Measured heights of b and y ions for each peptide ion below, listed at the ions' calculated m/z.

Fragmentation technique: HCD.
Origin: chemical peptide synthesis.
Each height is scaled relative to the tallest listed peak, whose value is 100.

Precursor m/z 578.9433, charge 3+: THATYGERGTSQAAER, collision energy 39
{175.119, 13} "y1"
{239.114, 35} "b2"
{304.162, 1} "y2"
{310.151, 9} "b3"
{375.199, 2} "y3"
{411.199, 1} "b4"
{446.236, 2} "y4"
{488.252, 5} "y9 2+"
{552.773, 1} "y10 2+"
{574.294, 1} "y5"
{581.284, 6} "y11 2+"
{645.297, 1} "b12 2+"
{661.326, 4} "y6"
{662.816, 11} "y12 2+"
{713.339, 40} "y13 2+"
{748.858, 100} "y14 2+"
{762.374, 2} "y7"
{817.388, 2} "y15 2+"
{819.396, 7} "y8"

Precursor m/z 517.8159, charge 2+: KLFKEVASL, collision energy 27
{132.102, 32} "y1"
{219.134, 97} "y2"
{242.186, 21} "b2"
{290.171, 14} "y3"
{373.234, 7} "b6 2+"
{389.255, 20} "b3"
{408.753, 10} "b7 2+"
{452.269, 45} "b8 2+"
{517.350, 11} "b4"
{646.377, 22} "y6"
{646.392, 22} "b5"
{745.461, 26} "b6"
{793.445, 100} "y7"
{816.498, 90} "b7"
{903.530, 37} "b8"
{906.529, 79} "y8"

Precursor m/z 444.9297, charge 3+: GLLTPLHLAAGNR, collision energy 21
{171.113, 25} "b2"
{175.119, 1} "y1"
{244.632, 1} "y5 2+"
{284.197, 9} "b3"
{289.162, 1} "y2"
{301.174, 1} "y6 2+"
{346.183, 2} "y3"
{369.704, 10} "y7 2+"
{385.245, 6} "b4"
{417.220, 5} "y4"
{423.266, 1} "b8 2+"
{426.246, 4} "y8 2+"
{458.784, 1} "b9 2+"
{474.772, 100} "y9 2+"
{482.297, 1} "b5"
{488.258, 8} "y5"
{525.296, 85} "y10 2+"
{581.838, 72} "y11 2+"
{601.342, 5} "y6"
{638.380, 1} "y12 2+"
{732.440, 1} "b7"
{738.401, 3} "y7"
{851.485, 1} "y8"
{948.537, 3} "y9"

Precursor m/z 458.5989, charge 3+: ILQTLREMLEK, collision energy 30
{147.113, 28} "y1"
{227.175, 14} "b2"
{276.155, 8} "y2"
{389.239, 2} "y3"
{459.758, 2} "y7 2+"
{510.281, 18} "y8 2+"
{520.280, 3} "y4"
{574.311, 94} "y9 2+"
{630.853, 100} "y10 2+"
{918.508, 2} "y7"
{985.550, 8} "b8"
{1019.555, 8} "y8"

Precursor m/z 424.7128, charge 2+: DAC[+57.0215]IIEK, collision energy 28
{147.113, 19} "y1"
{187.071, 29} "b2"
{276.155, 26} "y2"
{331.681, 19} "y5 2+"
{347.102, 21} "b3"
{367.199, 6} "y6 2+"
{389.239, 35} "y3"
{460.186, 6} "b4"
{502.324, 38} "y4"
{573.270, 2} "b5"
{662.354, 100} "y5"
{733.391, 6} "y6"

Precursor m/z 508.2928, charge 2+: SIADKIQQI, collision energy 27
{132.102, 6} "y1"
{201.123, 44} "b2"
{260.160, 7} "y2"
{272.160, 4} "b3"
{378.716, 1} "b7 2+"
{387.187, 2} "b4"
{388.219, 6} "y3"
{408.235, 1} "y7 2+"
{442.745, 2} "b8 2+"
{464.777, 1} "y8 2+"
{501.303, 2} "y4"
{515.282, 2} "b5"
{628.366, 5} "b6"
{629.398, 4} "y5"
{744.425, 13} "y6"
{756.425, 10} "b7"
{815.462, 100} "y7"
{884.484, 6} "b8"

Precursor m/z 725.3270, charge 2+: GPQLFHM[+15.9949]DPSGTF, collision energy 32
{155.081, 26} "b2"
{166.086, 100} "y1"
{267.134, 66} "y2"
{283.140, 54} "b3"
{324.155, 6} "y3"
{396.224, 22} "b4"
{411.187, 4} "y4"
{471.711, 18} "b8 2+"
{508.240, 41} "y5"
{520.237, 5} "b9 2+"
{543.293, 11} "b5"
{563.753, 11} "b10 2+"
{592.264, 12} "b11 2+"
{642.788, 9} "b12 2+"
{680.352, 28} "b6"
{770.303, 7} "y7"
{827.387, 11} "b7"
{907.361, 14} "y8"
{942.414, 64} "b8"
{1039.467, 4} "b9"
{1054.430, 11} "y9"
{1126.499, 13} "b10"
{1167.514, 8} "y10"
{1183.520, 18} "b11"
{1284.568, 4} "b12"
{1295.573, 2} "y11"